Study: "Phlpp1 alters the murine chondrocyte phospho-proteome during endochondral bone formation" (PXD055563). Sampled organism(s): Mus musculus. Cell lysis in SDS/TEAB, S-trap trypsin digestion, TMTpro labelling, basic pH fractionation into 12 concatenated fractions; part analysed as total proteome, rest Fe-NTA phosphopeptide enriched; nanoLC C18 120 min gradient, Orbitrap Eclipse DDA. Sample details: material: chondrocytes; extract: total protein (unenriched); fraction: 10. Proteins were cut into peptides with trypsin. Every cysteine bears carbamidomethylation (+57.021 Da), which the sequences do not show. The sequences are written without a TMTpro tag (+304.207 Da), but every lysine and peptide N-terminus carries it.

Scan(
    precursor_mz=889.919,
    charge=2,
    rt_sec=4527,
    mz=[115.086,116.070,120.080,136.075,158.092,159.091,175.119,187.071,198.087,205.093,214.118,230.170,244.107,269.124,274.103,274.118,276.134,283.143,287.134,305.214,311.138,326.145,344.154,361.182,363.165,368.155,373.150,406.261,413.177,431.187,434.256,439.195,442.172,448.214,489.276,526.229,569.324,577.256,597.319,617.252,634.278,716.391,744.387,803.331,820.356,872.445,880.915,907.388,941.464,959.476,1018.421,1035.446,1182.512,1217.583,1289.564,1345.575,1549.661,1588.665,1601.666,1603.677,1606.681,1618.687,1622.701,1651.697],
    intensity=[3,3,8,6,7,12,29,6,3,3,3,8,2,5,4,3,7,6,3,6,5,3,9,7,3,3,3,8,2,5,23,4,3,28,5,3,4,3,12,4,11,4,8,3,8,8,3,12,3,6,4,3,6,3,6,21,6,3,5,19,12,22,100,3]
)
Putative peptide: EYFQSWGESGER
Estimated confidence: confident
Molecular formula: C73[13C]7H112N18[15N]2O26; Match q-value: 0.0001; Neutral mass: 1777.823 Da; Residues the ladder does not order: G10-E11
Peak annotations: 175.119 y1; 448.214 y4; 434.256 b1; 1345.575 y11; 159.091 W immonium; 597.319 b2; 907.388 y8; 634.278 y6; 344.154 y3-NH3; 744.387 b3; 406.261 a1; 872.445 b4; 120.080 F immonium; 820.356 y7; 276.134 FQ internal; 361.182 y3; 158.092 y1-NH3; 136.075 Y immonium; 305.214 tag ion; 283.143 YF-CO internal; 187.071 GE internal; 959.476 b5; 1182.512 y10; 431.187 y4-NH3; 311.138 YF internal; 274.103 GES internal; 1018.421 y9-NH3; 569.324 a2; 617.252 y6-NH3; 716.391 a3; 439.195 YFQ internal; 1035.446 y9; 577.256 y5; 803.331 y7-NH3; 373.150 WGE internal; 274.118 SW internal; 363.165 FQS internal; 880.915 p-H2O^2; 941.464 b5-H2O; 526.229 YFQS internal; 287.134 y2-NH3; 244.107 WG internal